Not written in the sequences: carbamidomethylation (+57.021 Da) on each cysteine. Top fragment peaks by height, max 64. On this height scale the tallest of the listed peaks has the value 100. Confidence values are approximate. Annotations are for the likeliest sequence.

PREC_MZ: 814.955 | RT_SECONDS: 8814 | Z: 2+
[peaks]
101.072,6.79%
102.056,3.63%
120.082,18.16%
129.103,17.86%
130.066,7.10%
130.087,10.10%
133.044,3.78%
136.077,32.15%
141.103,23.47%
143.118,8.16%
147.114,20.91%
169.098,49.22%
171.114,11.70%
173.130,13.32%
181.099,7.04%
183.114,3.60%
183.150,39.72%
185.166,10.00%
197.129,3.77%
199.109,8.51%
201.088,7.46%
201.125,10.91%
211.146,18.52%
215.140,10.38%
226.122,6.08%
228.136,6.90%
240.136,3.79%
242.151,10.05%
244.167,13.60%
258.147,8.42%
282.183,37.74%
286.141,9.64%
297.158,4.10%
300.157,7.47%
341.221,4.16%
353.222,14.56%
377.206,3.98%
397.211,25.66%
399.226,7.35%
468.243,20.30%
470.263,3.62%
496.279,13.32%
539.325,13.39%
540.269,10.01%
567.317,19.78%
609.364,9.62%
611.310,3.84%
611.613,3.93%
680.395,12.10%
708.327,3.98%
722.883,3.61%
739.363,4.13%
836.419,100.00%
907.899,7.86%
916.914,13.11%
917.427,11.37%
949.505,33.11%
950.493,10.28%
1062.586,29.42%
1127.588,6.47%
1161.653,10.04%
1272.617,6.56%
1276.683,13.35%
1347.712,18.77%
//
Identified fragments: 147.114 y1, 377.206 y3, 540.269 y4, 611.310 y5, 739.363 y7, 836.419 y8, 949.505 y9, 1062.586 y10, 1161.653 y11, 1276.683 y12, 1347.712 y13, 169.098 b2, 282.183 b3, 353.222 b4, 468.243 b5, 567.317 b6, 680.395 b7, 129.103 y1-H2O, 130.087 y1-NH3, 258.147 y2-H2O, 141.103 a2, 539.325 a6, 183.150 int. PI-CO, 211.146 int. PI, 226.122 int. PGA, 286.141 int. ADV, 297.158 int. PGAA, 300.157 int. IAD, 397.211 int. PIAD, 399.226 int. IADV, 496.279 int. PIADV, 609.364 int. PIADVI, 102.056 E immonium, 136.077 Y immonium
Best candidate: APIADVILPGAAYTEK (near certain)
Formula: C75H121N17O23
Calculated mass: 1627.8821 Da
Matched intensity: 73%
Bond coverage: 12 of 15
Neutral mass: 1627.895 Da
Stretches of unproven order: A1-P2, G10-A11, T14-E15

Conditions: Taxon: Homo sapiens. Sample details: method: Q Exactive, LC-MS/MS. Fragmentation type: HCD.